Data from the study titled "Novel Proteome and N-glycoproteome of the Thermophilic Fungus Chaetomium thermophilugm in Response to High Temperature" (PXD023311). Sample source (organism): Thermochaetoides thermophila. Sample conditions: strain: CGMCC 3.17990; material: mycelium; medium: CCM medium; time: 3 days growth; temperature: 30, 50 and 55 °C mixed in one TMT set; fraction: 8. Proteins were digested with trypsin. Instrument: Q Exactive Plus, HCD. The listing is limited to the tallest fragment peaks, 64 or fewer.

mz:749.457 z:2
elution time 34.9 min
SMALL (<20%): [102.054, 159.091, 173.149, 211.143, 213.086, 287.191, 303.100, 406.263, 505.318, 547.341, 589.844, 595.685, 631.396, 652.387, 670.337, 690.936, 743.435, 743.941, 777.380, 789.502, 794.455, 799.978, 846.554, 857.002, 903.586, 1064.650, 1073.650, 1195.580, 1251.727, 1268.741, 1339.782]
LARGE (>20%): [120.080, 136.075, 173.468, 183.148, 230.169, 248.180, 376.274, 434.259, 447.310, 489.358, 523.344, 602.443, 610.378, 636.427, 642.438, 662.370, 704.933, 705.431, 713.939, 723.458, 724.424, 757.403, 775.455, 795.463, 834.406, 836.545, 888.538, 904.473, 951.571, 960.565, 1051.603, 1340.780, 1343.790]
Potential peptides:
1. (tmt)-GFLDLLYK(tmt)A (firm)
Elemental formula: C67[13C]8H118N12[15N]2O17
Share of listed intensity explained: 37%
Protein's organism: Chaetomium thermophilum
Peak labels:
m/z 120.080: Imm-F
m/z 136.075: Imm-Y
m/z 230.169: cleaved tag
m/z 287.191: b1
m/z 406.263: a2
m/z 434.259: b2
m/z 447.310: y2
m/z 547.341: b3
m/z 610.378: y3
m/z 662.370: b4
m/z 704.933: b8 2+
m/z 705.431: b8 2+ iso1
m/z 723.458: y4
m/z 775.455: b5
m/z 836.545: y5
m/z 888.538: b6
m/z 951.571: y6
m/z 1051.603: b7
m/z 1064.650: y7
Likely also present: (tmt)-VTLVFGNISEEDILLK(tmt) [z=3] - y1 376.274, y2 489.358, y3 602.443, b4 642.438, b5 789.502, b7 960.565, b8 1073.650